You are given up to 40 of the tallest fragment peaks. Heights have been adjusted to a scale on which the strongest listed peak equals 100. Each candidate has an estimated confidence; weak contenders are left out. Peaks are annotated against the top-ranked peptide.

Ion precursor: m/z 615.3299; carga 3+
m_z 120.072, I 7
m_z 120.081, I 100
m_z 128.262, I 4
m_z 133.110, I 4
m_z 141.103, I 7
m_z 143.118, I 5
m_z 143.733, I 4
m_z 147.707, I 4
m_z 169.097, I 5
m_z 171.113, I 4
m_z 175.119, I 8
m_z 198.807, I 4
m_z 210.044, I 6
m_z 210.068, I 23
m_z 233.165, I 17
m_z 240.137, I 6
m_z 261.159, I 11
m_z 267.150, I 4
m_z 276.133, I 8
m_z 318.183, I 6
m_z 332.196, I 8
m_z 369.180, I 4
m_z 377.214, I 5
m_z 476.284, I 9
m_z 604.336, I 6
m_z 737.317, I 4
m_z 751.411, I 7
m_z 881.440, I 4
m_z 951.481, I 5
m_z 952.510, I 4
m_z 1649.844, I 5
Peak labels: immonium F = 120.08 | int PA-CO = 141.10 | int AV-CO = 143.12 | int PA = 169.10 | int AV = 171.11 | y1 = 175.12 | a2 = 233.17 | b2 = 261.16 | int FQ = 276.13 | int AVF = 318.18 | b3 = 332.20 | y3 = 377.21 | y4 = 476.28 | y5 = 604.34 | y6 = 751.41 | y8 = 951.48
Candidate: FLAVFFPAAEFQVTTR [very strong]
Modified residues: none
Error: +0.5 ppm
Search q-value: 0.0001
Source protein: DNA topoisomerase (topB, Q0K5G1)
Organism: Cupriavidus necator
Order not shown by the fragments: F1-L2, V4-A8, A9-E10

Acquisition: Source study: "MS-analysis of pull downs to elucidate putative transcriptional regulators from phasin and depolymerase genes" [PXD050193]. The sample is from Cupriavidus necator H16. Proteins were proteolysed with trypsin. Instrument used: Q Exactive HF. Note that fragments of known charge are reported as if singly charged.